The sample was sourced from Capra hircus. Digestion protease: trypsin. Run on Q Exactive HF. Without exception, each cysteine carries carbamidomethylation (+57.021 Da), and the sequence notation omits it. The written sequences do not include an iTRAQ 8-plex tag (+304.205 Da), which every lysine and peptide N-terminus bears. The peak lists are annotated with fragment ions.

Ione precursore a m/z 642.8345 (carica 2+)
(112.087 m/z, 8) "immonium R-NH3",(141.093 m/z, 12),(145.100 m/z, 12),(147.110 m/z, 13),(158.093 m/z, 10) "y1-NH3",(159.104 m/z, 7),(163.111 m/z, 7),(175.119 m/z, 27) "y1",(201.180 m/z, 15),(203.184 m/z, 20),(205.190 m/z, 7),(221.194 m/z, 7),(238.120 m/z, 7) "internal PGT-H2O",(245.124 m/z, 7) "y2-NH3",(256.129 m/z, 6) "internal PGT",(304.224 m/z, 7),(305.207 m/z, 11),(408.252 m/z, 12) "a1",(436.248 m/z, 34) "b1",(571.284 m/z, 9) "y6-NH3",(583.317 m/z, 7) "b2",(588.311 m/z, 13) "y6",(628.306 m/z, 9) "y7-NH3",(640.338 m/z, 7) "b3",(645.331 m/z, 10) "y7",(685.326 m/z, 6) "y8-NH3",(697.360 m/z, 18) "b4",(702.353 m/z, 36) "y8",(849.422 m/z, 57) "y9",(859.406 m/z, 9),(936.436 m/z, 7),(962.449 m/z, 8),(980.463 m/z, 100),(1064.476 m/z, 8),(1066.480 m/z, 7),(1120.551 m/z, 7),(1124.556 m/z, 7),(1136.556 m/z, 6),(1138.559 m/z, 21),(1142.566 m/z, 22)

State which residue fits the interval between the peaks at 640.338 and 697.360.
The gap comes to 57.022. The residue that fits is glycine (G), residue mass 57.021.

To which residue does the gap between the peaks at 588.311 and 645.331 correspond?
gap=57.020; residue=glycine (G); residue mass=57.021

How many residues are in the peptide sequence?
Its length is 10 residues.

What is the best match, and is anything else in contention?
MFGGPGTASR
How sure: 99%

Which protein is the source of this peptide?
Vimentin (VIM, A0A8C2RW95), residues 28 to 37.

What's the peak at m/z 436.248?
The signal at m/z 436.248 is annotated b1: the first residue (M), charge 1+.

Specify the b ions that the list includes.
b1, b2, b3 and b4.